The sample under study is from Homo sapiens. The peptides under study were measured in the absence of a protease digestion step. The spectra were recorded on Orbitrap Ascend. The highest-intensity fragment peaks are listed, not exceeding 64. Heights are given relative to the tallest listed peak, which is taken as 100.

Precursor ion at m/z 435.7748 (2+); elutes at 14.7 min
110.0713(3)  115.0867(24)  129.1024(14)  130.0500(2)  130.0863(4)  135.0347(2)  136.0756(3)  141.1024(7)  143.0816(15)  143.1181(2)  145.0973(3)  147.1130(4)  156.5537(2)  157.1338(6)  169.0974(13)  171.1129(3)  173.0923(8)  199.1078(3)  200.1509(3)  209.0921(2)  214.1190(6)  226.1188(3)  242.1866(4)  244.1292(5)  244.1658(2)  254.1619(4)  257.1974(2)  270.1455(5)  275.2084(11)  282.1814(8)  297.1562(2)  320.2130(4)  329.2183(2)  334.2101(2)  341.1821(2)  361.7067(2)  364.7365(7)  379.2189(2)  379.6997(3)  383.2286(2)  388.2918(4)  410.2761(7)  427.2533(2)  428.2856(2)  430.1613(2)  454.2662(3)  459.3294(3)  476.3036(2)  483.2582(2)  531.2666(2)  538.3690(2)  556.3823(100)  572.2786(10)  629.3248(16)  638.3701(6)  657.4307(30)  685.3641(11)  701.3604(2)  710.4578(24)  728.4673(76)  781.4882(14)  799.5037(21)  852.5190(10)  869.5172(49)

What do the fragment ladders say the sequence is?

The precursor m/z of 435.7748 at charge 2+ translates to a neutral mass of 869.535 Da.

From the C-terminus, the y series, with water plus one proton (19.018) as its origin:
y1 147.1130: +128.0952 = K
y2 275.2084: +128.0954 = K
y3 388.2918: +113.0834 = L/I
y4 459.3294: +71.0376 = A
y5 556.3823: +97.0529 = P
y6 657.4307: +101.0484 = T
y7 728.4673: +71.0366 = A
y8 799.5037: +71.0364 = A
What remains between the final y ion and the whole peptide (MH+)? 71.04 = A

b ladder (N-terminus first), start = proton (1.007):
b2 143.0816: +142.0743 = maybe A + A
b3 214.1190: +71.0374 = A
b? 483.2582: +269.1392 = residues left unassigned
Step from the last b ion to MH+ less water: 369.27 = residues left unassigned

Matched peptide: AAATPAIKK. Calculated mass: 869.533 Da. The mass differences alone cannot distinguish L from I.

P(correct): 99%
Ion assignments: 115.0867 is a2; 129.1024 is y1-18; 130.0863 is y1-17; 141.1024 is PA-28 internal; 143.0816 is b2; 145.0973 is AT-28 internal; 147.1130 is y1; 169.0974 is PA internal; 171.1129 is TP-28 internal; 173.0923 is AT internal; 199.1078 is TP internal; 214.1190 is b3; 226.1188 is AAT-18 internal; 242.1866 is IK internal; 244.1292 is AAT internal; 257.1974 is y2-18; 270.1455 is ATP internal; 275.2084 is y2; 282.1814 is PAI internal; 297.1562 is b4-18; 320.2130 is y6-18^2+; 329.2183 is y6^2+; 341.1821 is AATP internal; 364.7365 is y7^2+; 383.2286 is TPAI internal; 388.2918 is y3; 410.2761 is PAIK internal; 459.3294 is y4; 483.2582 is b6; 556.3823 is y5; 657.4307 is y6; 710.4578 is y7-18; 728.4673 is y7; 781.4882 is y8-18; 799.5037 is y8